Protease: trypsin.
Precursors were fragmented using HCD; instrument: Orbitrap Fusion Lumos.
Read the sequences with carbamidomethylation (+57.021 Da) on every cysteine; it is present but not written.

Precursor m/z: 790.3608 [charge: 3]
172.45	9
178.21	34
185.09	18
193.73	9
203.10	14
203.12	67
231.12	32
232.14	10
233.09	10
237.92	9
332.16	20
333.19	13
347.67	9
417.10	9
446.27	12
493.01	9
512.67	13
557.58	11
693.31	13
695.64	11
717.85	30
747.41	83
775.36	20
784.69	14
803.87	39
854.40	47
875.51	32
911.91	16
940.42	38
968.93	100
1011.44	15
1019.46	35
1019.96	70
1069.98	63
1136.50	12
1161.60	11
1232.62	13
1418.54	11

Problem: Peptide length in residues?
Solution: The peptide has 24 residues.

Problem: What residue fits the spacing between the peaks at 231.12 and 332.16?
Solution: Gap of 101.04 observed, consistent with residue mass 101.05 for threonine (T).

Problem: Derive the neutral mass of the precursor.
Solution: M = (m/z − 1.00728) × 3 = 2368.061 Da.

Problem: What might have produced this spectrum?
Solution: VMTTGGDTGDSDANGDKPGFITGR, probability 99%

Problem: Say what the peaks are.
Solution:
internal TT-H2O: 185.09
internal TT: 203.10
a2: 203.12
b2: 231.12
y2: 232.14
internal MT: 233.09
b3: 332.16
y3: 333.19
y4: 446.27
y14 2+: 717.85
y7: 747.41
y15 2+: 775.36
parent-NH3 3+: 784.69
y16 2+: 803.87
y17 2+: 854.40
y8: 875.51
y18 2+: 911.91
y19 2+: 940.42
y20 2+: 968.93
y21 2+: 1019.46
y21 2+ iso1: 1019.96
y22 2+: 1069.98
y11: 1161.60

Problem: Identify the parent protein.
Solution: Hydrolase (MSMEG_6112, A0R595), residues 87 to 110.

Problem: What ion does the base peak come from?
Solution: The ion y20 2+ accounts for m/z 968.93: the last 20 residues (GGDTGDSDANGDKPGFITGR), charge 2+.

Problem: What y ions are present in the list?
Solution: y2, y3, y4, y7, y8, y11, y14, y15, y16, y17, y18, y19, y20, y21 and y22.